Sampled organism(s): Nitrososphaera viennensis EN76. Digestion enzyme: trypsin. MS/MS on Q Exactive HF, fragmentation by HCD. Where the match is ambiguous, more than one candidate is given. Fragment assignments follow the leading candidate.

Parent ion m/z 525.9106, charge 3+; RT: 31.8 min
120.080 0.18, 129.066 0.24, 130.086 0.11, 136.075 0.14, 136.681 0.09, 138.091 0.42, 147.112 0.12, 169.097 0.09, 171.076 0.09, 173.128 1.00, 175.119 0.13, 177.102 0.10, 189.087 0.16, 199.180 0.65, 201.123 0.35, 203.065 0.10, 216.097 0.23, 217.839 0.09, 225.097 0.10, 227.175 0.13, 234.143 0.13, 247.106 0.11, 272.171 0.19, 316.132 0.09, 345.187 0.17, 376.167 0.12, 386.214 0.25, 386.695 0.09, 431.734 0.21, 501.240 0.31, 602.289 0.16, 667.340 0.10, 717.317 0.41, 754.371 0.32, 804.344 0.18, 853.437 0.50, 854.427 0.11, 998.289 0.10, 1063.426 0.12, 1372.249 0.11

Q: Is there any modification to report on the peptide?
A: Yes. Present: deamidation on N10.

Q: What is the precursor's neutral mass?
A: Multiplying (m/z − 1.00728) by 3 gives a neutral mass of 1574.710 Da.

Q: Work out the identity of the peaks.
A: 175.12 -> y1+ | 199.18 -> a2+ | 227.18 -> b2+ | 272.17 -> y2+ | 386.21 -> y3+ | 501.24 -> y4+ | 602.29 -> y5+ | 667.34 -> b7-H2O+ | 717.32 -> y6+ | 754.37 -> b8-H2O+ | 804.34 -> y7+ | 1063.43 -> y10+

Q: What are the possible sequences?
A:
1) LITNAGDSSN[Deamidated]TDNPR	0.99

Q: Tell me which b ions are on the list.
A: b2.

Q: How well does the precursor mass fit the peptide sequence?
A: m/z (calc) = 525.9130; error = -4.6 ppm.